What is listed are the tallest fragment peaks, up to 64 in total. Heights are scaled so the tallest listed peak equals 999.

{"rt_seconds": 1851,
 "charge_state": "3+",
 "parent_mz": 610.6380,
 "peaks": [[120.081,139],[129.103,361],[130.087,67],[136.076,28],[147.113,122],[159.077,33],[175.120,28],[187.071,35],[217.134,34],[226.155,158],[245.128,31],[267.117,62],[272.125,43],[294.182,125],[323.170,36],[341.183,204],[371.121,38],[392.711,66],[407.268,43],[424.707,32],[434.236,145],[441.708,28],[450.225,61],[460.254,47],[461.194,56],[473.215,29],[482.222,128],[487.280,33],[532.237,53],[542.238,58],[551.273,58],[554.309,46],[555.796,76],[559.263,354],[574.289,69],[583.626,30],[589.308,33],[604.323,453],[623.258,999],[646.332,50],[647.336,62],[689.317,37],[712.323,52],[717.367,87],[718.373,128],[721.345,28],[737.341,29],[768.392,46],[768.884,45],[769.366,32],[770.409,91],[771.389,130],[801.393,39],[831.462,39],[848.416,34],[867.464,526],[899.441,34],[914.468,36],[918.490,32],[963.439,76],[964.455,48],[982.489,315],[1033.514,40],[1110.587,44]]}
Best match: M(ox)FGRDPKDPFSEIFK
Posterior probability: 0.99
Other possibilities: none found
Mass error: +5.7 ppm
Cleavages seen: 9 of 14
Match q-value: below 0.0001
Protein: Heat shock protein Hsp20 (hsp20, Q6LZE5)
Residues: 1-15
Organism: Methanococcus maripaludis
Annotated peaks: 120.08 [Imm-F]; 129.10 [y1-H2O]; 130.09 [y1-NH3]; 147.11 [y1]; 217.13 [internal PF-CO]; 226.16 [internal PK]; 245.13 [internal PF]; 267.12 [a2]; 294.18 [y2]; 341.18 [internal DPK]; 407.27 [y3]; 424.71 [b7²⁺]; 434.24 [y7²⁺]; 473.22 [b8-H2O²⁺]; 482.22 [b8²⁺]; 555.80 [y9²⁺]; 559.26 [b5-CH4SO]; 574.29 [internal PFSEI]; 589.31 [p-CH4SO³⁺]; 604.32 [y10²⁺]; 623.26 [b5]; 712.32 [b12²⁺]; 768.39 [y13²⁺]; 770.41 [y6]; 848.42 [b7]; 867.46 [y7]; 899.44 [b8-CH4SO]; 963.44 [b8]; 982.49 [y8]; 1110.59 [y9]

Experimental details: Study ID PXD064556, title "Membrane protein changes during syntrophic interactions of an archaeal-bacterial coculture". Species listed for the study: Nitratidesulfovibrio vulgaris str. Hildenborough and Methanococcus maripaludis S2. The protease here was trypsin. Precursors were fragmented using HCD; instrument: Orbitrap Exploris 480.